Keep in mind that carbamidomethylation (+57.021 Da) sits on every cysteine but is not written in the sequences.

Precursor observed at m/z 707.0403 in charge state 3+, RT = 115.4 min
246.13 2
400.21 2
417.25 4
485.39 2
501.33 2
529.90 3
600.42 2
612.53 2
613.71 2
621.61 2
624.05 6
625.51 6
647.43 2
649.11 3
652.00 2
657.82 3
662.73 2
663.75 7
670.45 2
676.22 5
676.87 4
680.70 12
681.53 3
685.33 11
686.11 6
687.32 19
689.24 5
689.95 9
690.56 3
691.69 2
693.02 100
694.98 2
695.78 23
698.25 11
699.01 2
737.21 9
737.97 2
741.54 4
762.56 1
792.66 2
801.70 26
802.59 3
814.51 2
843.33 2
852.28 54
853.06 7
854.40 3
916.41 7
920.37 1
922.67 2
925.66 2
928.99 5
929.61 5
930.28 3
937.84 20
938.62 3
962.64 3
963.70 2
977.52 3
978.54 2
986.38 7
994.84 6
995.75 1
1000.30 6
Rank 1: MNK[Carbamyl]TELINAVAEASELSKK [70%]; or [Carbamyl]-MNKTELINAVAEASELSKK [15%]
Protein: DNA-binding protein HU 1 (hbs, P08821)
Location: 1-19
Taxon: Bacillus subtilis
Neutral mass: 2118.099 Da
Peaks accounted for for the leading candidate: b3-NH3 400.21, b3 417.25, b9^2+ 529.90, y12^2+ 624.05, y13^2+ 680.70, y14^2+ 737.21, y15^2+ 801.70, y16^2+ 852.28, y17^2+ 937.84, y9 962.64, y9 iso1 963.70, y18^2+ 994.84

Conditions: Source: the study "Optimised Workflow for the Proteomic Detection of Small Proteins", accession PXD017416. The material is from Bacillus subtilis subsp. subtilis str. 168. The sample: strain: 168 trp+; material: cells; extract: Lys-C digest; method: LTQ Orbitrap Elite, CID. Method used for fragmentation: CID. MS2 resolution: low (0.5 m/z tolerance).